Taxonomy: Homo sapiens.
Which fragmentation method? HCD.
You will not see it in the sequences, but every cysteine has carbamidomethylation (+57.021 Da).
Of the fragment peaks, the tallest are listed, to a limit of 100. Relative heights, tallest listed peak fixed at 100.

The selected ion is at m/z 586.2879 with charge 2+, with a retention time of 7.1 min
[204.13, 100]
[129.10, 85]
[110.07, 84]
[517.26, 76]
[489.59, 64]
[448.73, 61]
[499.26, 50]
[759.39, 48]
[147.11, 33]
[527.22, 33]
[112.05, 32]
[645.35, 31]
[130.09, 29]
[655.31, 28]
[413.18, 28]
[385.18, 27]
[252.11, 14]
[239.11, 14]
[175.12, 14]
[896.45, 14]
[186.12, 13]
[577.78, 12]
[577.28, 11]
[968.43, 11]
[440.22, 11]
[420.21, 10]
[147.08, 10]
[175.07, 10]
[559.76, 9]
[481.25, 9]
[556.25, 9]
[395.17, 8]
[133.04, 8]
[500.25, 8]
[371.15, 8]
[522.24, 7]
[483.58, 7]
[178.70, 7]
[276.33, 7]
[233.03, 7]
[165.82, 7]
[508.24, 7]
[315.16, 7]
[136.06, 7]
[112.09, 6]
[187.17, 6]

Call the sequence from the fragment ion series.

For the precursor at m/z 586.2879 in charge state 2+, the neutral mass is 1170.561 Da.

In the y series, reading runs from the C-terminus and begins at water plus a proton (19.018):
y1 147.11: +128.09 = K
y2 204.13: +57.02 = G
y4 420.21: +216.08 = tentatively D + T, or E + S, order unknown
y5 517.26: +97.05 = P
y6 645.35: +128.09 = K
y7 759.39: +114.04 = N
y8 896.45: +137.06 = H
Delta (MH+ - last y): 275.12 = tentatively F + Q, or K + M(+15.99), order unknown

b series read N-terminus first; origin at a proton (1.007):
b2 175.07: +174.06 = possibly S + S
b4 413.18: +238.11 = tentatively H + T, order unknown
b5 527.22: +114.04 = N
b6 655.31: +128.09 = K
b ion 968.43: +313.12 = a gap of unknown composition
Subtracting water and the last b ion from MH+: 185.13 = tentatively G + K, order unknown

The complement of y 896.45 lies 101.06 from b 175.07: T

Combined: [174.06 Da]THNKP[216.08 Da]GK. These steps give only the mass of each gap.

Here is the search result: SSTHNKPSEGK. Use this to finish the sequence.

174.06: SS, 174.064 by calculation
216.08: SE, 216.075 by calculation
The peptide's calculated mass is 1170.563 Da.

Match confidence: 99%
Peak labels: y1 at 147.11, y2 at 204.13, y4 at 420.21, y5 at 517.26, y6 at 645.35, y7 at 759.39, y8 at 896.45, y8²⁺ at 448.73, y9²⁺ at 499.26, b2 at 175.07, b4 at 413.18, b5 at 527.22, b6 at 655.31, b9 at 968.43, y1-H2O at 129.10, y1-NH3 at 130.09, y2-H2O at 186.12, y3-H2O at 315.16, y8-NH3²⁺ at 440.22, b4-H2O at 395.17, a2 at 147.08, a4 at 385.18, prec-H2O²⁺ at 577.28, prec-NH3²⁺ at 577.78, int. TH at 239.11, int. HN at 252.11, int. PSEG at 371.15, int. THNK at 481.25, Imm-H at 110.07